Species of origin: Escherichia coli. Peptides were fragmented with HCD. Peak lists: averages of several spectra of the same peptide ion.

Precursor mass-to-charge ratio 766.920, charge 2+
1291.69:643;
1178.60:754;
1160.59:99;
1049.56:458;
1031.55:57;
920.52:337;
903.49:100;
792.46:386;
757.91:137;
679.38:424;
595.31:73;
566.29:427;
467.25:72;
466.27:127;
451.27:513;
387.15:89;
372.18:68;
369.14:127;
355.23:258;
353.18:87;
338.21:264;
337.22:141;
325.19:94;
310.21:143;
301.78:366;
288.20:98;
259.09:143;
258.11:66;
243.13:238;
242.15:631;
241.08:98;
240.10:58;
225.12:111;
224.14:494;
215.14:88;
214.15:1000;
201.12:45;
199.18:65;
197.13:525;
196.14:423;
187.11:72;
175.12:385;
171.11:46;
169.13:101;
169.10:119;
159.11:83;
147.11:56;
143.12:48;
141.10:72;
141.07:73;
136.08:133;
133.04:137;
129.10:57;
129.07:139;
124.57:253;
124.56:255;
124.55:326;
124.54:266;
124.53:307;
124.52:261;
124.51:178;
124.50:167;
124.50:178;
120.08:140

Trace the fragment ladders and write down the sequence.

The precursor ion (m/z 766.920, charge 2+) has a neutral mass of 1531.825 Da.

y ions: C-terminus first, starting mass water plus a proton (19.018):
y1 175.12: +156.10 = R
y2 288.20: +113.08 = L/I
y3 451.27: +163.07 = Y
y4 566.29: +115.02 = D
y5 679.38: +113.09 = L/I
y6 792.46: +113.08 = L/I
y7 920.52: +128.06 = Q
y8 1049.56: +129.04 = E
y9 1178.60: +129.04 = E
y10 1291.69: +113.09 = L/I
From the last y ion to the intact peptide (MH+): 241.14 = a gap that could be L/I + Q

The b-ion series, read from the N-terminus, with a start of 1.007 (one proton):
b2 242.15: +241.14 = a gap that could be L/I + Q
b3 355.23: +113.08 = L/I

What the steps support is [241.14 Da]LEEQLLDYLR; they leave the rest open. Any L could be I.

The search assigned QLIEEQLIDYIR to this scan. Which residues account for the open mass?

241.14: QL, 241.143 by calculation
The peptide's calculated mass is 1531.825 Da.

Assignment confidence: 0.99
Marked peaks: 136.08 [imm. Y] | 175.12 [y1] | 214.15 [a2] | 215.14 [internal IE-CO] | 224.14 [b2-H2O] | 225.12 [b2-NH3] | 240.10 [internal EQ-H2O] | 241.08 [internal EE-H2O] | 242.15 [b2] | 243.13 [internal IE] | 258.11 [internal EQ] | 259.09 [internal EE] | 288.20 [y2] | 337.22 [b3-H2O] | 338.21 [b3-NH3] | 355.23 [b3] | 369.14 [internal EEQ-H2O] | 372.18 [internal IEE] | 387.15 [internal EEQ] | 451.27 [y3] | 466.27 [b4-H2O] | 467.25 [b4-NH3] | 566.29 [y4] | 595.31 [b5-H2O] | 679.38 [y5] | 757.91 [precursor-H2O 2+] | 792.46 [y6] | 903.49 [y7-NH3] | 920.52 [y7] | 1031.55 [y8-H2O] | 1049.56 [y8] | 1160.59 [y9-H2O] | 1178.60 [y9] | 1291.69 [y10]